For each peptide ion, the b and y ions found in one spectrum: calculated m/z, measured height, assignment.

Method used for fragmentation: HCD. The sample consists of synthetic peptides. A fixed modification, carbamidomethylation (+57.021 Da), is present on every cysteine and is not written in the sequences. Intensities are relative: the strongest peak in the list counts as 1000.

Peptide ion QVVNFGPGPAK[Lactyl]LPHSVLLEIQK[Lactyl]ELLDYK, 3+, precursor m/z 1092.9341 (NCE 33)
```
* 147.11 = 291 [y(1)]
* 228.13 = 1000 [b(2)]
* 310.18 = 886 [y(2)]
* 327.20 = 398 [b(3)]
* 425.20 = 397 [y(3)]
* 441.25 = 157 [b(4)]
* 538.29 = 318 [y(4)]
* 588.31 = 101 [b(5)]
* 651.37 = 223 [y(5)]
* 780.41 = 153 [y(6)]
* 980.53 = 269 [y(7)]
* 1149.14 = 107 [b(21)++]
* 1221.67 = 216 [y(9)]
* 1239.70 = 203 [y(20)++]
* 1316.73 = 350 [y(22)++]
* 1345.24 = 181 [y(23)++]
* 1350.72 = 264 [y(10)]
* 1418.78 = 137 [y(24)++]
* 1463.80 = 171 [y(11)]
* 1576.88 = 160 [y(12)]
* 1997.10 = 408 [y(16)]
```

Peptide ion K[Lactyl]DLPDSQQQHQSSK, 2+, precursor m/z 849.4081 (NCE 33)
```
* 234.14 = 64 [y(2)]
* 316.15 = 1000 [b(2)]
* 321.18 = 254 [y(3)]
* 429.23 = 642 [b(3)]
* 449.24 = 199 [y(4)]
* 529.25 = 155 [y(9)++]
* 586.29 = 227 [y(5)]
* 635.29 = 412 [y(11)++]
* 691.84 = 112 [y(12)++]
* 970.47 = 73 [y(8)]
* 1057.50 = 285 [y(9)]
* 1172.53 = 135 [y(10)]
* 1269.58 = 935 [y(11)]
* 1382.67 = 96 [y(12)]
```

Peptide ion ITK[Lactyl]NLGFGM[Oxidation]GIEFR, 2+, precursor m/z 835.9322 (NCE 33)
```
* 175.12 = 250 [y(1)]
* 215.14 = 99 [b(2)]
* 322.19 = 458 [y(2)]
* 415.26 = 87 [b(3)]
* 451.23 = 281 [y(3)]
* 529.30 = 292 [b(4)]
* 564.31 = 42 [y(4)]
* 621.34 = 272 [y(5)]
* 642.38 = 107 [b(5)]
* 699.40 = 34 [b(6)]
* 768.37 = 83 [y(6)]
* 825.39 = 476 [y(7)]
* 972.46 = 249 [y(8)]
* 1029.48 = 1000 [y(9)]
* 1142.57 = 370 [y(10)]
* 1256.61 = 437 [y(11)]
* 1456.73 = 81 [y(12)]
```

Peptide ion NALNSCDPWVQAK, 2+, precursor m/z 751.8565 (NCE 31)
```
* 147.11 = 192 [y(1)]
* 186.09 = 1000 [b(2)]
* 218.15 = 224 [y(2)]
* 299.17 = 151 [b(3)]
* 346.21 = 125 [y(3)]
* 364.71 = 12 [y(6)++]
* 445.28 = 30 [y(4)]
* 502.24 = 21 [y(8)++]
* 659.32 = 31 [y(11)++]
* 728.41 = 144 [y(6)]
* 1003.47 = 68 [y(8)]
* 1090.50 = 71 [y(9)]
* 1157.50 = 9 [b(10)]
* 1204.54 = 59 [y(10)]
* 1317.63 = 12 [y(11)]
```

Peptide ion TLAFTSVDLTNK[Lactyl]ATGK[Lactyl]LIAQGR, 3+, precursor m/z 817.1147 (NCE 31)
```
* 175.12 = 231 [y(1)]
* 215.14 = 916 [b(2)]
* 232.14 = 697 [y(2)]
* 286.18 = 808 [b(3)]
* 360.20 = 654 [y(3)]
* 431.24 = 1000 [y(4)]
* 508.30 = 10 [y(9)++]
* 544.32 = 554 [y(5)]
* 657.40 = 534 [y(6)]
* 682.36 = 163 [b(12)++]
* 857.52 = 198 [y(7)]
* 914.54 = 431 [y(8)]
* 948.50 = 12 [b(9)]
* 1015.59 = 560 [y(9)]
* 1049.55 = 52 [b(10)]
* 1086.63 = 737 [y(10)]
* 1109.60 = 80 [b(20)++]
* 1163.59 = 202 [b(11)]
* 1286.74 = 92 [y(11)]
* 1400.79 = 50 [y(12)]
```

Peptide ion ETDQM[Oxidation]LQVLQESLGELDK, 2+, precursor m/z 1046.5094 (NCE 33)
```
* 147.11 = 392 [y(1)]
* 262.14 = 322 [y(2)]
* 375.22 = 304 [y(3)]
* 504.27 = 207 [y(4)]
* 561.29 = 733 [y(5)]
* 621.22 = 309 [b(5)]
* 674.37 = 393 [y(6)]
* 761.40 = 614 [y(7)]
* 890.45 = 500 [y(8)]
* 1018.51 = 392 [y(9)]
* 1131.59 = 1000 [y(10)]
* 1230.66 = 525 [y(11)]
* 1358.72 = 316 [y(12)]
* 1471.80 = 310 [y(13)]
```

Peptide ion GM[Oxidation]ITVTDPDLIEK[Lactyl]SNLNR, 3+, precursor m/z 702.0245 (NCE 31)
```
* 175.12 = 606 [y(1)]
* 205.06 = 767 [b(2)]
* 289.16 = 189 [y(2)]
* 318.15 = 189 [b(3)]
* 402.25 = 182 [y(3)]
* 419.20 = 347 [b(4)]
* 516.29 = 508 [y(4)]
* 523.29 = 80 [y(8)++]
* 603.32 = 827 [y(5)]
* 619.31 = 118 [b(6)]
* 685.87 = 100 [y(11)++]
* 734.34 = 66 [b(7)]
* 803.44 = 384 [y(6)]
* 893.96 = 24 [y(15)++]
* 932.48 = 1000 [y(7)]
* 946.42 = 196 [b(9)]
* 965.48 = 29 [b(17)++]
* 1045.56 = 299 [y(8)]
* 1059.50 = 74 [b(10)]
* 1158.65 = 52 [y(9)]
* 1172.59 = 7 [b(11)]
* 1273.67 = 13 [y(10)]
* 1370.73 = 150 [y(11)]
* 1485.75 = 41 [y(12)]
* 1588.78 = 9 [b(14)]
```

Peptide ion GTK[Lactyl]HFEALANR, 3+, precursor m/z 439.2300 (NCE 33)
```
* 159.08 = 66 [b(2)]
* 175.12 = 418 [y(1)]
* 180.10 = 16 [b(3)++]
* 289.16 = 117 [y(2)]
* 360.20 = 386 [y(3)]
* 473.28 = 205 [y(4)]
* 479.25 = 74 [y(8)++]
* 496.25 = 55 [b(4)]
* 544.32 = 1000 [y(5)]
* 643.32 = 32 [b(5)]
* 673.36 = 88 [y(6)]
* 772.36 = 31 [b(6)]
* 820.43 = 142 [y(7)]
* 843.40 = 26 [b(7)]
* 957.49 = 29 [y(8)]
```

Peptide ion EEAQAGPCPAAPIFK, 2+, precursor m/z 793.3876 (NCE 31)
```
* 147.11 = 290 [y(1)]
* 259.09 = 231 [b(2)]
* 294.18 = 332 [y(2)]
* 407.27 = 82 [y(3)]
* 452.24 = 162 [y(8)++]
* 458.19 = 141 [b(4)]
* 500.77 = 99 [y(9)++]
* 504.32 = 1000 [y(4)]
* 529.23 = 242 [b(5)]
* 564.80 = 19 [y(11)++]
* 575.36 = 178 [y(5)]
* 586.25 = 70 [b(6)]
* 628.83 = 8 [y(12)++]
* 646.39 = 34 [y(6)]
* 664.34 = 19 [y(13)++]
* 743.45 = 541 [y(7)]
* 903.48 = 74 [y(8)]
* 940.38 = 11 [b(9)]
* 1000.53 = 365 [y(9)]
* 1011.42 = 9 [b(10)]
* 1057.55 = 754 [y(10)]
* 1082.46 = 51 [b(11)]
* 1128.59 = 254 [y(11)]
* 1327.68 = 48 [y(13)]
```

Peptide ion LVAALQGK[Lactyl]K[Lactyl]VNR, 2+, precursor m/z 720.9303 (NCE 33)
```
* 175.12 = 343 [y(1)]
* 213.16 = 350 [b(2)]
* 284.20 = 413 [b(3)]
* 289.16 = 161 [y(2)]
* 355.23 = 286 [b(4)]
* 388.23 = 100 [y(3)]
* 588.35 = 116 [y(4)]
* 788.46 = 103 [y(5)]
* 845.48 = 1000 [y(6)]
* 973.54 = 699 [y(7)]
* 1086.63 = 573 [y(8)]
* 1157.66 = 375 [y(9)]
* 1228.70 = 683 [y(10)]
```

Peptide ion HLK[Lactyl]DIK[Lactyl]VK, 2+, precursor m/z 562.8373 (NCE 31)
```
* 147.11 = 1000 [y(1)]
* 246.18 = 365 [y(2)]
* 251.15 = 790 [b(2)]
* 283.65 = 7 [b(4)++]
* 340.19 = 25 [b(5)++]
* 437.77 = 3 [y(6)++]
* 440.25 = 61 [b(6)++]
* 446.30 = 178 [y(3)]
* 451.27 = 67 [b(3)]
* 494.31 = 56 [y(7)++]
* 559.38 = 298 [y(4)]
* 566.29 = 317 [b(4)]
* 674.41 = 144 [y(5)]
* 679.38 = 275 [b(5)]
* 874.52 = 746 [y(6)]
* 879.49 = 362 [b(6)]
* 978.56 = 132 [b(7)]
* 987.61 = 411 [y(7)]
```